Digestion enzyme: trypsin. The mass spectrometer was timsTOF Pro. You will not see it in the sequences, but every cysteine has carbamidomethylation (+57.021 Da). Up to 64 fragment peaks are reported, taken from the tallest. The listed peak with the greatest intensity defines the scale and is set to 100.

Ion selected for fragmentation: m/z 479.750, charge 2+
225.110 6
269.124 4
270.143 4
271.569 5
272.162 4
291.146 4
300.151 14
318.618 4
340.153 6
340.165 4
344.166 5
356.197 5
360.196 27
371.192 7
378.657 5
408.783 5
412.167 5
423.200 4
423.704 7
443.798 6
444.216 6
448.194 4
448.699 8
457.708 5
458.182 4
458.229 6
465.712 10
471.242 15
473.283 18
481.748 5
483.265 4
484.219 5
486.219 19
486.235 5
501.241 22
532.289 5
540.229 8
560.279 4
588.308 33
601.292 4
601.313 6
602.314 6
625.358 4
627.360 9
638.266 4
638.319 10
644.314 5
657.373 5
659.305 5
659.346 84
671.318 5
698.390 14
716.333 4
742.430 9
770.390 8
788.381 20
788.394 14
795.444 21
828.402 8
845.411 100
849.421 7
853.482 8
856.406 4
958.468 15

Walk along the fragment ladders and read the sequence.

The precursor ion at m/z 479.750 carries charge 2+, so its neutral mass is 957.485 Da.

We read the y series from the C-terminus, starting from water plus a proton (19.018):
y(n) 360.196: +341.178 = a stretch of undetermined residues
y(n) 473.283: +113.087 = L/I
y(n) 588.308: +115.025 = D
y(n) 659.346: +71.038 = A
y(n) 788.394: +129.048 = E
y(n) 845.411: +57.017 = G
What remains between the final y ion and the whole peptide (MH+)? 113.08 = L/I

b series, N-terminal residue first, counted from a proton (1.007):
b(n) 300.151: +299.144 = a gap, perhaps L/I + W
b(n) 371.192: +71.041 = A
b(n) 486.219: +115.027 = D

Together the steps give LGEADL<gap 341.178>, with each open stretch written as its mass. Each L may be isoleucine.

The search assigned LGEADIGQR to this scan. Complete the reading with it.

341.178: GQR, 341.181 by calculation
Peptide mass: 957.488 Da (calculated).

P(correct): 99%
Ions assigned:
272.16 a(3)
300.15 b(3)
360.20 y(3)
371.19 b(4)
471.24 precursor-NH3++
473.28 y(4)
486.22 b(5)
588.31 y(5)
638.32 b(7)-H2O
659.35 y(6)
788.39 y(7)
845.41 y(8)